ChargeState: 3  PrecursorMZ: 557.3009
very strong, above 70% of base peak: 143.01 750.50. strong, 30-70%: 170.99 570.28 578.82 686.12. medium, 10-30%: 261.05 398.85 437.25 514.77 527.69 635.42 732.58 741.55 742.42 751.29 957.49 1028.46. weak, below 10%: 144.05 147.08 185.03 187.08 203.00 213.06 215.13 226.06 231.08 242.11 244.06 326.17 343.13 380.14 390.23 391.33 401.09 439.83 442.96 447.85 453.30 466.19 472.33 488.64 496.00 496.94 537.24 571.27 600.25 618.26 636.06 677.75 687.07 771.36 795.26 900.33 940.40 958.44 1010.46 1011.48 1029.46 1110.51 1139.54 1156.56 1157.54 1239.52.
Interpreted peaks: 143.01 a2; 147.08 y1; 170.99 b2; 244.06 y2-17; 261.05 y2; 390.23 y3; 401.09 b4; 514.77 y9(2+); 570.28 y10-18(2+) or y10-17(2+); 578.82 y10(2+); 600.25 y5; 635.42 y11(2+); 686.12 y12(2+); 741.55 y13-18(2+); 750.50 y13(2+); 940.40 y8-17; 957.49 y8; 958.44 y8 13C; 1010.46 y9-18; 1011.48 y9-17; 1028.46 y9; 1029.46 y9 13C; 1156.56 y10; 1157.54 y10 13C
Plausible peptides:
  AVETLQANSRPIENK - 0.99
Explained intensity: 64%
Bonds covered: 10 of 14
Taxon: Filifactor alocis
Neutral mass: 1668.881 Da

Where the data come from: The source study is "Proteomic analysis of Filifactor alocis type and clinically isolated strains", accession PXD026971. Sample species: Filifactor alocis. The sample: material: cells; medium: fastidious anaerobe agar; time: 3 days; extract: tryptic digest (PreOmics iST). The digest was prepared with trypsin. Instrument = Orbitrap Fusion; fragmentation = HCD. Fragments were measured at unit resolution, so match them within 0.5 m/z.